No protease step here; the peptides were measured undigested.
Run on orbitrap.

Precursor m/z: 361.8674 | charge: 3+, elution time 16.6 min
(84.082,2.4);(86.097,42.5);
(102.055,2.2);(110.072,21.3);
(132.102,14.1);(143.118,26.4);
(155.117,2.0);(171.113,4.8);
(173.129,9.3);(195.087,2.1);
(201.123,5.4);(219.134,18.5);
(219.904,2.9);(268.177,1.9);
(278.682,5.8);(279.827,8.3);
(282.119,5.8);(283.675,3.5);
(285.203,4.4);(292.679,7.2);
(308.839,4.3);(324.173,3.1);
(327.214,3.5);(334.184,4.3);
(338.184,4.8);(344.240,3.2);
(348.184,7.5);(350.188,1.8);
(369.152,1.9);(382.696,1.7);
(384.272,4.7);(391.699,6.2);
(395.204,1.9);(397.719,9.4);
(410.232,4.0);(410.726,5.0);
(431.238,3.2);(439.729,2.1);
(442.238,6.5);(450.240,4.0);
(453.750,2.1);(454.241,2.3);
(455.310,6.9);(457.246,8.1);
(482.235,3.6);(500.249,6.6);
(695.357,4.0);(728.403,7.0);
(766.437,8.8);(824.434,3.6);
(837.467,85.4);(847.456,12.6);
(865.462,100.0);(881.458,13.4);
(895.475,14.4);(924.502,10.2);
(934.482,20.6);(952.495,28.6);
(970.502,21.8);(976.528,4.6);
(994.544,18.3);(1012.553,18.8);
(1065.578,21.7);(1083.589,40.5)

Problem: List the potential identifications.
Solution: AVRKESGHSL
Estimated confidence: almost certain

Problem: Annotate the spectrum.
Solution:
132.102,y1 +L
219.134,y2 +S
500.249,y5 +SGH
457.246,y8 2+ +RKE
1012.553,y9 +V
171.113,b2 +AV
327.214,b3 +R
455.310,b4 +K
292.679,b5 2+ +E
728.403,b7 +SG
865.462,b8 +H
952.495,b9 +S
201.123,y2-H2O
338.184,y3-H2O
395.204,y4-H2O
482.235,y5-H2O
895.475,y8-H2O
994.544,y9-H2O
283.675,b5-H2O 2+
847.456,b8-H2O
934.482,b9-H2O
143.118,a2
837.467,a8
924.502,a9
1083.589,precursor
195.087,internal-GH
282.119,internal-SGH
285.203,internal-RK
369.152,internal-SGHS
384.272,internal-VRK
84.082,Imm-K-NH3
86.097,Imm-L/I
102.055,Imm-E
110.072,Imm-H